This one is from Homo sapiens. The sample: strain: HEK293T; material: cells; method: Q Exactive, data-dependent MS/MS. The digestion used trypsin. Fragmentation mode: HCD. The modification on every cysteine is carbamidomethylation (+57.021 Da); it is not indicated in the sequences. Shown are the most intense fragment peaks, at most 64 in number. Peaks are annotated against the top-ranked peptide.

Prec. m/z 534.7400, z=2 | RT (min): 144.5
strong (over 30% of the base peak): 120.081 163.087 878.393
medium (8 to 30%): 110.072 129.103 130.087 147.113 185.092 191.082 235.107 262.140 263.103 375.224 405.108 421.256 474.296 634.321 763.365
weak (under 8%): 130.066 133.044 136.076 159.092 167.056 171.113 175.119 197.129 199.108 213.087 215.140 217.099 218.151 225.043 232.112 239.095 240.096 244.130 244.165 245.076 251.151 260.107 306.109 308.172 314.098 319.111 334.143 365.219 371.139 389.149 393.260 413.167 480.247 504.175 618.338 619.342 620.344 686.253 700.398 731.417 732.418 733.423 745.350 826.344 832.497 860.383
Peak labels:
mz,ion
147.11,y(1) +K
262.14,y(2) +D
375.22,y(3) +L
474.30,y(4) +V
634.32,y(5) +C
763.37,y(6) +E
878.39,y(7) +D
191.08,b(1) +[Carbamyl]-F
306.11,b(2) +D
129.10,y(1)-H2O
130.09,y(1)-NH3
244.13,y(2)-H2O
745.35,y(6)-H2O
860.38,y(7)-H2O
163.09,a(1)
232.11,internal-CV-CO
245.08,internal-DE
260.11,internal-CV
371.14,internal-ECV-H2O
389.15,internal-ECV
405.11,internal-DEC
504.18,internal-DECV
120.08,F immonium
133.04,C(cam) immonium
Proposed sequence: [Carbamyl]-FDECVLDK
Chance of being right: 99%
Formula: C45H69N11O17S; Precursor error: +5.7 ppm; Share of listed intensity explained: 65%; Backbone bonds with an ion: 7 of 7; From protein: NADH dehydrogenase [ubiquinone] 1 alpha subcomplex subunit 8 (NDUFA8, P51970); Organism: Homo sapiens